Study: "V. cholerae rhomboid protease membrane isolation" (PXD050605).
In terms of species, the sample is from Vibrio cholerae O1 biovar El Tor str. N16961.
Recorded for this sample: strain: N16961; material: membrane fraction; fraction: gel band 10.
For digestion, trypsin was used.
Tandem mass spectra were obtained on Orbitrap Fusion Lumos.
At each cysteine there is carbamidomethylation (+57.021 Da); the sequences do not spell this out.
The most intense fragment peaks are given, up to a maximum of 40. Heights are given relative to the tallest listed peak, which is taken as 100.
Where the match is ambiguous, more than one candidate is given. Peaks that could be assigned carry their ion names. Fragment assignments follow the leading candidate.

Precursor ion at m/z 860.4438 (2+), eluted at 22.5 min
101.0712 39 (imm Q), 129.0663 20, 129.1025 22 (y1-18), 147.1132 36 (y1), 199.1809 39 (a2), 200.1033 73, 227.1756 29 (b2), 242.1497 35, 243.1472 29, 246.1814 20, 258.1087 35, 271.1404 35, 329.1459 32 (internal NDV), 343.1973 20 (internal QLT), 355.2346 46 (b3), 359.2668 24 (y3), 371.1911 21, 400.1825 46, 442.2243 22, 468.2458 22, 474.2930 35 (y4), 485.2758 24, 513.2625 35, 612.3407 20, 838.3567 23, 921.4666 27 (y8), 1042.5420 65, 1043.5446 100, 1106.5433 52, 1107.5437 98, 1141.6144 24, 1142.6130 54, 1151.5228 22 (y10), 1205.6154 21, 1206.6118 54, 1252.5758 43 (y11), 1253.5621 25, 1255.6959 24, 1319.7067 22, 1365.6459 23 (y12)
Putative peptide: ILQLTDDGFENDVIK (very strong)
Molecular formula: C76H122N18O27; Mass error: +0.2 ppm; Matched intensity: 30%; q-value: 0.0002; Protein match: Thioredoxin (VC_0306, Q9KV51); Protein positions: 5-19; Species: Vibrio cholerae
Likely interfering peptide: AAGAELVGM(+15.99)EDLADLVK (2+, m/z 859.44): b3 at 200.1033; y2 at 246.1814; b4 at 271.1404; b5 at 400.1825; b7 at 612.3407; y10 at 1106.5433; y11 at 1205.6154